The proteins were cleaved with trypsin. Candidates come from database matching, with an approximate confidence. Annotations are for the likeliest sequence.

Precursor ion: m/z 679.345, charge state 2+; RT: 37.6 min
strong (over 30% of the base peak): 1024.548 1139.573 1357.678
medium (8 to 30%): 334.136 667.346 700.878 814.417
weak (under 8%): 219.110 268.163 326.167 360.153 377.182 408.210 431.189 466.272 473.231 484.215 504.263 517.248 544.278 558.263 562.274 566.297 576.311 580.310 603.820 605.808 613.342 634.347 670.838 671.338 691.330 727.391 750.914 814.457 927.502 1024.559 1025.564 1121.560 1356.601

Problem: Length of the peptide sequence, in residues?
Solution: The peptide is 11 residues long.

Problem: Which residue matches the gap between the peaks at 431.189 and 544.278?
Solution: Gap of 113.089 observed, consistent with residue mass 113.084 for leucine or isoleucine (L/I).

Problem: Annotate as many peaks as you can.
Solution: prec = 1357.678; y9 = 1139.573; y6 = 814.417; y5 = 667.346; b3 = 334.136; y7 = 927.502; y8 isotope = 1025.564; y8 = 1024.559; b4 = 431.189; y10^2 = 605.808; y9-H2O = 1121.560; y8-NH3^2 = 504.263; int(DPI) = 326.167; y4 = 580.310; b6 = 691.330; y3 = 466.272; prec-NH3^2 isotope = 671.338; b5 = 544.278; prec-NH3^2 = 670.838; int(DPIF) = 473.231; b2 = 219.110

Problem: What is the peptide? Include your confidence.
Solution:
1. FADPIFSNYKR, 0.99

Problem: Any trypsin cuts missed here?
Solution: The count is 1, after K10.

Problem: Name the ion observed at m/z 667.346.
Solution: The signal at m/z 667.346 is annotated y5: the last 5 residues (SNYKR), charge 1+.

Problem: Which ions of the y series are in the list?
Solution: y3, y4, y5, y6, y7, y8, y9 and y10.

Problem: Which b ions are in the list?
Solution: b2, b3, b4, b5 and b6.